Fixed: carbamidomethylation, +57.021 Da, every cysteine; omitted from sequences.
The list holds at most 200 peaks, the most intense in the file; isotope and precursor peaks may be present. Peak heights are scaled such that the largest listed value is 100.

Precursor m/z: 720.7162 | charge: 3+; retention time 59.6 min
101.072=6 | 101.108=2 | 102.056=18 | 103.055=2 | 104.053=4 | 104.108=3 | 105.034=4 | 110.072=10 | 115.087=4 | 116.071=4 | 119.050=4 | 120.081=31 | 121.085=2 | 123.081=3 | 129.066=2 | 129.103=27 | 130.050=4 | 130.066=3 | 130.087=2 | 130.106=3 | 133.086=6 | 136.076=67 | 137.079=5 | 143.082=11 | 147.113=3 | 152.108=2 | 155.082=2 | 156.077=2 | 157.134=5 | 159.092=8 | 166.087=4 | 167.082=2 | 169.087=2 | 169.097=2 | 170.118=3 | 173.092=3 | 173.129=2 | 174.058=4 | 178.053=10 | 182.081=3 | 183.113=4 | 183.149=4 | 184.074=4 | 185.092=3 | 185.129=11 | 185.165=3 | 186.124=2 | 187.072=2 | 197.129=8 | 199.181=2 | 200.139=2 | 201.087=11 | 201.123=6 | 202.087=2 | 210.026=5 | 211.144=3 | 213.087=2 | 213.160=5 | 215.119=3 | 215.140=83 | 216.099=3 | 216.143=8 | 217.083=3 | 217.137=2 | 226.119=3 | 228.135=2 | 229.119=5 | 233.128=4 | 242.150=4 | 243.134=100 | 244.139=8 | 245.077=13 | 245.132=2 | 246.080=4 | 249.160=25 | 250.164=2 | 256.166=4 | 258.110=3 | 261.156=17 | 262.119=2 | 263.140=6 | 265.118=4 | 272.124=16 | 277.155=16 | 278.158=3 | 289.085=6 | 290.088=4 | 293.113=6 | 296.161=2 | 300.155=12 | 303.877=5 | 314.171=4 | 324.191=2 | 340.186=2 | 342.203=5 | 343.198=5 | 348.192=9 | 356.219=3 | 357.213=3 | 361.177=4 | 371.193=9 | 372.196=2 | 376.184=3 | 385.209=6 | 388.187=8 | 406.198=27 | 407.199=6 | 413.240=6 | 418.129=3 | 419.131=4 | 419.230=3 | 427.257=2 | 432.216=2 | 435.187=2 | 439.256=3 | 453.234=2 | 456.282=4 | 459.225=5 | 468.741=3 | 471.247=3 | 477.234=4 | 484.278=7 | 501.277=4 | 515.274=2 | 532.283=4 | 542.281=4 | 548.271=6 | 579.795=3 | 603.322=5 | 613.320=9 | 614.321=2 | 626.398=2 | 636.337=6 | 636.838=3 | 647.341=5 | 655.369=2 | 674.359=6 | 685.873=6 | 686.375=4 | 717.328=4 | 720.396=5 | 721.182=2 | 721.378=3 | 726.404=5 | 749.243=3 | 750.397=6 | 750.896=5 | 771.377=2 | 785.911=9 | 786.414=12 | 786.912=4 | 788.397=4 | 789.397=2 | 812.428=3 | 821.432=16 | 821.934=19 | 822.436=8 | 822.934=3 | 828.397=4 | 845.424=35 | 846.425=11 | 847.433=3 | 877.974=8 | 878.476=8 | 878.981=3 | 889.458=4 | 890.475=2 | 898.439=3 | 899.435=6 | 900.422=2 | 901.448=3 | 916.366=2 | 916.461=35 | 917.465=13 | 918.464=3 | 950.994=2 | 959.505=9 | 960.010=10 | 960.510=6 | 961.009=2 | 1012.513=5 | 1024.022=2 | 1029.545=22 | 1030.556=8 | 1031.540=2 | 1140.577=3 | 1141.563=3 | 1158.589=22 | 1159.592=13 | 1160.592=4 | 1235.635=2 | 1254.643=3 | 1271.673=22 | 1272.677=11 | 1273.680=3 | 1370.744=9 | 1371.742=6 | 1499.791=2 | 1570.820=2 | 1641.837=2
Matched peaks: 147.113 -> y1 +K; 261.156 -> y2 +N; 376.184 -> y3 +D; 532.283 -> y4 +R; 603.322 -> y5 +A; 674.359 -> y6 +A; 788.397 -> y7 +N; 845.424 -> y8 +G; 916.461 -> y9 +A; 1029.545 -> y10 +L; 515.274 -> y10²⁺; 1158.589 -> y11 +E; 579.795 -> y11²⁺; 1271.673 -> y12 +L; 636.337 -> y12²⁺; 1370.744 -> y13 +V; 685.873 -> y13²⁺; 1499.791 -> y14 +E; 750.397 -> y14²⁺; 1570.820 -> y15 +A; 785.911 -> y15²⁺; 821.432 -> y16²⁺ +A; 877.974 -> y17²⁺ +L; 959.505 -> y18²⁺ +Y; 1024.022 -> y19²⁺ +E; 243.134 -> b2 +LE; 406.198 -> b3 +Y; 129.103 -> y1-H2O; 130.087 -> y1-NH3; 771.377 -> y7-NH3; 828.397 -> y8-NH3; 899.435 -> y9-NH3; 1012.513 -> y10-NH3; 1140.577 -> y11-H2O; 1141.563 -> y11-NH3; 1254.643 -> y12-NH3; 812.428 -> y16-H2O²⁺; 950.994 -> y18-NH3²⁺; 388.187 -> b3-H2O; 215.140 -> a2; 101.072 -> internal AG-CO; 115.087 -> internal AA-CO; 129.066 -> internal AG; 143.082 -> internal AA; 157.134 -> internal LA-CO; 173.092 -> internal AE-CO; 185.129 -> internal LA; 185.165 -> internal VL-CO; 201.087 -> internal AE; 201.123 -> internal EV-CO; 213.160 -> internal VL; 229.119 -> internal EV; 242.150 -> internal LAG; 249.160 -> internal YL-CO; 256.166 -> internal LAA; 265.118 -> internal EY-CO; 272.124 -> internal AAE; 277.155 -> internal YL; 293.113 -> internal EY; 296.161 -> internal ELA-H2O; 300.155 -> internal AEV; 314.171 -> internal ELA; 324.191 -> internal EVL-H2O; 342.203 -> internal EVL; 348.192 -> internal YLA; 356.219 -> internal LEL; 371.193 -> internal AAEV; 385.209 -> internal LAAE; 413.240 -> internal AEVL; 419.230 -> internal YLAA; 427.257 -> internal LELA; 471.247 -> internal EVLE; 477.234 -> internal EYLA; 101.108 -> immonium K; 102.056 -> immonium E; 136.076 -> immonium Y; 137.079 -> immonium Y iso1; 216.143 -> a2 iso1; 244.139 -> b2 iso1; 250.164 -> internal YL-CO iso1; 278.158 -> internal YL iso1; 372.196 -> internal AAEV iso1; 407.199 -> b3 iso1; 636.838 -> y12²⁺ iso1; 686.375 -> y13²⁺ iso1; 750.896 -> y14²⁺ iso1; 786.414 -> y15²⁺ iso1; 786.912 -> y15²⁺ iso2; 789.397 -> y7 iso1; 821.934 -> y16²⁺ iso1; 822.436 -> y16²⁺ iso2; 822.934 -> y16²⁺ iso3; 846.425 -> y8 iso1; 847.433 -> y8 iso2; 878.476 -> y17²⁺ iso1; 878.981 -> y17²⁺ iso2; 917.465 -> y9 iso1; 918.464 -> y9 iso2; 960.010 -> y18²⁺ iso1; 960.510 -> y18²⁺ iso2; 961.009 -> y18²⁺ iso3; 1030.556 -> y10 iso1; 1159.592 -> y11 iso1; 1160.592 -> y11 iso2; 1272.677 -> y12 iso1; 1273.680 -> y12 iso2; 1371.742 -> y13 iso1
Putative IDs:
1. LEYLAAEVLELAGNAARDNK (confidence 99%)
Formula: C94H154N26O32
Calculated mass: 2159.1222 Da
Precursor error: +2.1 ppm
Bond coverage: 19 of 19
Observed mass: 2159.127 Da
Peptide ends: one end was not made by the enzyme
Order not fixed by the main ion series: none

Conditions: Organism: Macrostomum lignano. The sample: strain: DV1; material: tail tissue; extract: deglycosylated. For digestion, Lys-N was used. Data were collected with HCD fragmentation on Q Exactive.